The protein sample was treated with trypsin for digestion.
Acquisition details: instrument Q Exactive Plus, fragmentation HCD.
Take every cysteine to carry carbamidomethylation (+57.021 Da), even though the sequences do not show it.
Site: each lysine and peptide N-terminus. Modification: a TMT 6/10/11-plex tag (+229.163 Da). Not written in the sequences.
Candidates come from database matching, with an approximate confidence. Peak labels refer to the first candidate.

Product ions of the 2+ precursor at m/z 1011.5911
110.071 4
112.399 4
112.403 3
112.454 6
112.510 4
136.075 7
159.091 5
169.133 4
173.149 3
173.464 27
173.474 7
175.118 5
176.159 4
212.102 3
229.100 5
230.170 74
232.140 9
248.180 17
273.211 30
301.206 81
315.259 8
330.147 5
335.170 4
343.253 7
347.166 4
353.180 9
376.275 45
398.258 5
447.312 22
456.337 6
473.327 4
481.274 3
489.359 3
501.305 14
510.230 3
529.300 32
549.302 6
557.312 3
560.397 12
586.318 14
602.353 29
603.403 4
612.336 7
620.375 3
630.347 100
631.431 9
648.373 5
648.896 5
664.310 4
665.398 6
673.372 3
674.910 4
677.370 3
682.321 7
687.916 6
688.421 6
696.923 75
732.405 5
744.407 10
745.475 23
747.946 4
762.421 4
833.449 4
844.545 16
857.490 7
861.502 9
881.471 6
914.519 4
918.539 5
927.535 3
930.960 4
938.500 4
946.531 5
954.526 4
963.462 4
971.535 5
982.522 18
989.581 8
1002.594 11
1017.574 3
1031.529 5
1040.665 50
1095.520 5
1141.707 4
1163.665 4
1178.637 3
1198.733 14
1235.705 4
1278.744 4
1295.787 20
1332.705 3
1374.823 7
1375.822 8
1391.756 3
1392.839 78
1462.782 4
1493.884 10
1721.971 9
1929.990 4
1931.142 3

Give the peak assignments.
y1 +K at 376.275; y2 +A at 447.312; y3 +L at 560.397; y4 +A at 631.431; y5 +N at 745.475; y6 +V at 844.545; y8 +PV at 1040.665; y9 +T at 1141.707; y10 +G at 1198.733; y11 +P at 1295.787; y12 +P at 1392.839; y12^2 at 696.923; y13 +T at 1493.884; y15 +PM at 1721.971; y15^2 at 861.502; b1 +A at 301.206; b2 +P at 398.258; b3 +M at 529.300; b4 +T at 630.347; b7 +PPG at 881.471; b8 +T at 982.522; b10 +PV at 1178.637; b12 +VN at 1391.756; b13 +A at 1462.782; y12-H2O at 1374.823; y12-NH3 at 1375.822; y12-H2O^2 at 687.916; b4-H2O at 612.336; a1 at 273.211; a3 at 501.305; a4 at 602.353; a8 at 954.526; prec-H2O^2 at 1002.594; internal-PM at 229.100; internal-PMT at 330.147; internal-TPPG at 353.180; internal-PVVNA at 481.274; internal-PPGTPV at 549.302; whole tag at 230.170; y12-H2O^2 M+1 at 688.421

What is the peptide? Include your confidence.
APMTPPGTPVVNALAK (confidence 99%)

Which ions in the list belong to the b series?
b1, b2, b3, b4, b7, b8, b10, b12 and b13.

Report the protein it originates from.
inositol-3-phosphate synthase (CTHT_0052500, G0SDP4, Chaetomium thermophilum), residues 509 to 524.

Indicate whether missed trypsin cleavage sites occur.
Missed cleavages: none.